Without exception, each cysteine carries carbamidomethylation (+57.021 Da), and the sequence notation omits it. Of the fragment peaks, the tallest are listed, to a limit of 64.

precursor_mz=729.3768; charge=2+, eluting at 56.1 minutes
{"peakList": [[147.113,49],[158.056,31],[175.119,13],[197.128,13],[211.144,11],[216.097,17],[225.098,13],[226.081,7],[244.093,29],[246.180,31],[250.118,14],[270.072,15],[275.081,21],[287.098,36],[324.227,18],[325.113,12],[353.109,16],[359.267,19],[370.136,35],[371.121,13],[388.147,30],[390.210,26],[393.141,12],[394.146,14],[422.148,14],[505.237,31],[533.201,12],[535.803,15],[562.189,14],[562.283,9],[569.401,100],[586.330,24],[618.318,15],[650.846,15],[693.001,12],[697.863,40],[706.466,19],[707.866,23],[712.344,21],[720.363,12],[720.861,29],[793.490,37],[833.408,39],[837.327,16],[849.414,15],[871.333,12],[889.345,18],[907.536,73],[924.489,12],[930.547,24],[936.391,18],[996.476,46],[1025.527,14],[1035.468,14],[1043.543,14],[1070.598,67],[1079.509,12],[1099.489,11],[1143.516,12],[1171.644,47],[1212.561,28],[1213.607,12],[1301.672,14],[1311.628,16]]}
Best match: (+43.01)-NETYNSHPLLVK
ID confidence: 90%
Calculated monoisotopic mass: 1456.7310 Da; Mass error: +5.5 ppm; Bonds covered: 10 of 11; Source protein: THO complex subunit 2 (THOC2, Q8NI27); Organism: Homo sapiens; Stretches of unproven order: P8-L9
Interpreted peaks: y1 147.113, y2 246.180, y3 359.267, y5 569.401, y6 706.466, y7 793.490, y8 907.536, y9 1070.598, y9²⁺ 535.803, y10 1171.644, y10²⁺ 586.330, y11²⁺ 650.846, b1 158.056, b2 287.098, b3 388.147, b7 889.345, b9 1099.489, b10 1212.561, b11 1311.628, b2-NH3 270.072, b3-H2O 370.136, b3-NH3 371.121, b4-H2O 533.201, b7-H2O 871.333, precursor-H2O²⁺ 720.363, precursor-NH3²⁺ 720.861, int(PL) 211.144, int(SH) 225.098, int(PLL) 324.227

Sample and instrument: This one is from Homo sapiens. Sample details: strain: NB4; material: cells; medium: RPMI-1640; method: label-free nanoLC-MS/MS, Q Exactive, Top10 HCD. Peptides were generated by digestion with trypsin. The peptide ions were fragmented by HCD.